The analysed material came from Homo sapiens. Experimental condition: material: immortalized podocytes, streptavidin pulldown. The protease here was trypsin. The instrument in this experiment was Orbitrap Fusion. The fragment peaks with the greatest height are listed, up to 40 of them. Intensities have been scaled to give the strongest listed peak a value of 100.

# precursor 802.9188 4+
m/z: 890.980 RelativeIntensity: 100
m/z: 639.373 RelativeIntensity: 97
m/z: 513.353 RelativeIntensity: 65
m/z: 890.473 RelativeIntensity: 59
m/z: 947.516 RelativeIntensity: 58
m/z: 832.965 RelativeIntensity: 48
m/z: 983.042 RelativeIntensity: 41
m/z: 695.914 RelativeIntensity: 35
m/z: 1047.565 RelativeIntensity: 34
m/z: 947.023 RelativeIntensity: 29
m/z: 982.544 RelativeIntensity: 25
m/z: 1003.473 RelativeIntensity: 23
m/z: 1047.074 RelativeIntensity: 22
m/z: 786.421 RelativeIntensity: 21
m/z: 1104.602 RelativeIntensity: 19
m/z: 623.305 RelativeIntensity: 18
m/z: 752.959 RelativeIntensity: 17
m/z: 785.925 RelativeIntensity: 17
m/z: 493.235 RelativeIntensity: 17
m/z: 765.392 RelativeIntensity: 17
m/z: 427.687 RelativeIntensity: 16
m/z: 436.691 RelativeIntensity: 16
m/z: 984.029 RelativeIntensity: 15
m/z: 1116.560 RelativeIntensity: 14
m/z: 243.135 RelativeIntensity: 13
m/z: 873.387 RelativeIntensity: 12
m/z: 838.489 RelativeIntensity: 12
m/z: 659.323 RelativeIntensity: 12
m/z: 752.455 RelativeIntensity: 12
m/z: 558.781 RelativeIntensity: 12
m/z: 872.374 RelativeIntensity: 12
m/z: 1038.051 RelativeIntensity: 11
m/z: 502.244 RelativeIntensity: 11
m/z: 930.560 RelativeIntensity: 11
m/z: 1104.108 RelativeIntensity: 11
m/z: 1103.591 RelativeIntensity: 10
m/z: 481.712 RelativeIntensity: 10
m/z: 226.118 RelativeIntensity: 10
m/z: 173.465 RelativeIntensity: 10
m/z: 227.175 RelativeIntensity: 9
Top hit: K[+58.0055]DGNASGTTLLEALDC[+58.0055]ILPPTRPTDKPLR
How sure: unlikely, 35%
Measured neutral mass: 3207.646 Da
Annotated peaks:
y4: 513.353
y11++: 639.373
y12++: 695.914
y13++: 752.455
y14++: 832.965
y15++: 890.473
y16++: 947.023
y17++: 982.544
y18++: 1047.074
y19++: 1103.591
b10: 1003.473
b10++: 502.244
b11: 1116.560
b11++: 558.781
b12++: 623.305
y18-H2O++: 1038.051
b9-H2O: 872.374
b9-H2O++: 436.691
b10-H2O++: 493.235
internal LL: 227.175
internal LE: 243.135
y13++ iso1: 752.959
y15++ iso1: 890.980
y16++ iso1: 947.516
y17++ iso1: 983.042